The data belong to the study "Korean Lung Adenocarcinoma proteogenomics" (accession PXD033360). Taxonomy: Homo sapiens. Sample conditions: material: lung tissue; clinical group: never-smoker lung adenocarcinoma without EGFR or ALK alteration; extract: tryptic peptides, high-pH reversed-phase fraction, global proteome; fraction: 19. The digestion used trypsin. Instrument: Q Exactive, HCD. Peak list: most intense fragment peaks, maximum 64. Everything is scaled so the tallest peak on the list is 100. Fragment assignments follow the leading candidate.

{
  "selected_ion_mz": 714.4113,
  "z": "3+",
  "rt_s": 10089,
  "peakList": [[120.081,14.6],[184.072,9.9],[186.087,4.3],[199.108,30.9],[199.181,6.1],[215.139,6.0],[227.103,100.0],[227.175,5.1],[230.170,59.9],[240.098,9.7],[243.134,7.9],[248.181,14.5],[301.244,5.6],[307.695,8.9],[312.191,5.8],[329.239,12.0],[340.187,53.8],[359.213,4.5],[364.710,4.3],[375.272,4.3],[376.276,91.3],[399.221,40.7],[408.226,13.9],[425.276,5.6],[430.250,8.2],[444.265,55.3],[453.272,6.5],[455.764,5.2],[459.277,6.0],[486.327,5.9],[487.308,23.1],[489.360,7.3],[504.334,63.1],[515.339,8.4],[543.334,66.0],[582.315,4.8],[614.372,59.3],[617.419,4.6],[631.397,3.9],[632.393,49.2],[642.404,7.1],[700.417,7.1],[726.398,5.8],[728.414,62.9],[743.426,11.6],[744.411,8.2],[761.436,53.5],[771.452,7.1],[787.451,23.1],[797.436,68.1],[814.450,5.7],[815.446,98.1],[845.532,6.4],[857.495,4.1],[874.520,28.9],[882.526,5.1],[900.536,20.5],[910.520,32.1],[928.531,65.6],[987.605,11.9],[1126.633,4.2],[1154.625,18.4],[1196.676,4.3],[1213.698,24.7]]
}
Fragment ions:
376.276,y1
504.334,y2
632.393,y3
761.436,y4
874.520,y5
987.605,y6
1213.698,y8
329.239,b1
444.265,b2
543.334,b3
614.372,b4
728.414,b5
815.446,b6
928.531,b7
1154.625,b9
486.327,y2-H2O
487.308,y2-NH3
743.426,y4-H2O
744.411,y4-NH3
857.495,y5-NH3
1196.676,y8-NH3
797.436,b6-H2O
910.520,b7-H2O
301.244,a1
515.339,a3
700.417,a5
787.451,a6
900.536,a7
1126.633,a9
186.087,AN internal
199.108,PE-CO internal
199.181,LL-CO internal
215.139,EL-CO internal
227.103,PE internal
227.175,LL internal
243.134,EL internal
340.187,LPE internal
453.272,LPEL internal
582.315,PELLE internal
230.170,tag ion
Interpretation: [TMT6plex]-VDVANSLPELLEQQK[TMT6plex] (prob. 99%)
PTMs: a TMT 6/10/11-plex tag on the N-terminus and a TMT 6/10/11-plex tag on K15
Theoretical neutral mass: 2140.2145 Da
Explained intensity: 86%
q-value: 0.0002
From protein: Nesprin-2 (SYNE2, Q8WXH0)
Taxon: Homo sapiens
Observed mass: 2140.212 Da